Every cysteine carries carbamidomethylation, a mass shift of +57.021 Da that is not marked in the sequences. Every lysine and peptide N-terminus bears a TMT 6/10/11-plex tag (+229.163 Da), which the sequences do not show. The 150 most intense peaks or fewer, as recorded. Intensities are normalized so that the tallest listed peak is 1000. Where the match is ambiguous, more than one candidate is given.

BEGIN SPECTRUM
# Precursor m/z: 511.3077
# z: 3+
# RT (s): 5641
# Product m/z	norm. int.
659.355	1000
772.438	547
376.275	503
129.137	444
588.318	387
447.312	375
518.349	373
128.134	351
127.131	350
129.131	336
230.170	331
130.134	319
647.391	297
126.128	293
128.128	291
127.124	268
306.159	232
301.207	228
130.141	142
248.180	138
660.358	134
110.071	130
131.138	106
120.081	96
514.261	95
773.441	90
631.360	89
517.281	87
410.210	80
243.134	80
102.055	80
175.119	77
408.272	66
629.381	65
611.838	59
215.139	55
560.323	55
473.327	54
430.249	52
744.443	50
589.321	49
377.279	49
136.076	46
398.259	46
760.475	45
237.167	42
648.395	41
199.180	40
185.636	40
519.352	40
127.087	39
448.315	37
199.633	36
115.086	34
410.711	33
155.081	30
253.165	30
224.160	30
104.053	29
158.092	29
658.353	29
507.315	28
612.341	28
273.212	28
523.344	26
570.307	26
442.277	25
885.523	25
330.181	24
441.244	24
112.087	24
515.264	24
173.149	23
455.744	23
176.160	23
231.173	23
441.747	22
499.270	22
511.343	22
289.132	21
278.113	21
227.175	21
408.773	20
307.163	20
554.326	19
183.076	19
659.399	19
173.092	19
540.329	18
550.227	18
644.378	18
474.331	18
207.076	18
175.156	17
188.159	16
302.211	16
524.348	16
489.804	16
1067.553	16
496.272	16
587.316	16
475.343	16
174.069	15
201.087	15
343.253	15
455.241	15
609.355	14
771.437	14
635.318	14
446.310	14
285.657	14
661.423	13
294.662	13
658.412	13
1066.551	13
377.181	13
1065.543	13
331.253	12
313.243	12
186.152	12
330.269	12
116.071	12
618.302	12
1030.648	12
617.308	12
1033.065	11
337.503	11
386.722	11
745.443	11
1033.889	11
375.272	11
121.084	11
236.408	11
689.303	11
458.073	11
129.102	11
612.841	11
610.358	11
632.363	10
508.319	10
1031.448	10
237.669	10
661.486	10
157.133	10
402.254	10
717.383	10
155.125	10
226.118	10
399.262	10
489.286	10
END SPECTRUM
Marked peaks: 376.275 (y1+ +K), 447.312 (y2+ +A), 224.160 (y2++), 518.349 (y3+ +A), 647.391 (y4+ +E), 760.475 (y5+ +I), 301.207 (b1+ +A), 430.249 (b2+ +E), 517.281 (b3+ +S), 588.318 (b4+ +A), 659.355 (b5+ +A), 772.438 (b6+ +L), 885.523 (b7+ +I), 629.381 (y4-H2O+), 499.270 (b3-H2O+), 570.307 (b4-H2O+), 273.212 (a1+), 402.254 (a2+), 489.286 (a3+), 560.323 (a4+), 631.360 (a5+), 744.443 (a6+), 173.092 (EA-CO internal), 183.076 (EA-H2O internal), 199.180 (LI-CO internal), 201.087 (EA internal), 215.139 (IE-CO internal), 227.175 (LI internal), 243.134 (IE internal), 102.055 (immonium E), 230.170 (cleaved tag), 126.128 (tag reporter), 127.124 (tag reporter), 127.131 (tag reporter), 128.128 (tag reporter), 128.134 (tag reporter), 129.131 (tag reporter), 129.137 (tag reporter), 130.134 (tag reporter), 130.141 (tag reporter), 131.138 (tag reporter), 231.173 (cleaved tag M+1), 302.211 (b1+ M+1), 377.279 (y1+ M+1), 448.315 (y2+ M+1), 519.352 (y3+ M+1), 589.321 (b4+ M+1), 632.363 (a5+ M+1), 648.395 (y4+ M+1), 660.358 (b5+ M+1), 745.443 (a6+ M+1), 773.441 (b6+ M+1)
Top hit: AESAALIEAAK
Est. probability: 99%
Modified residues: only the fixed ones | Calculated monoisotopic mass: 1530.9023 Da | Matched intensity: 76% | Organism: Mus musculus | Neutral mass: 1530.901 Da | Order not shown by the fragments: none

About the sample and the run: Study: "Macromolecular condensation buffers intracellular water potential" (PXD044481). Biological source: Mus musculus. Conditions of this sample: material: primary lung fibroblasts; tmt channels: control, hypoosmotic, hyperosmotic, low temperature, high temperature (duplicates) mixed in one run. Protein cleavage by trypsin. Spectra were recorded on Q Exactive using HCD fragmentation.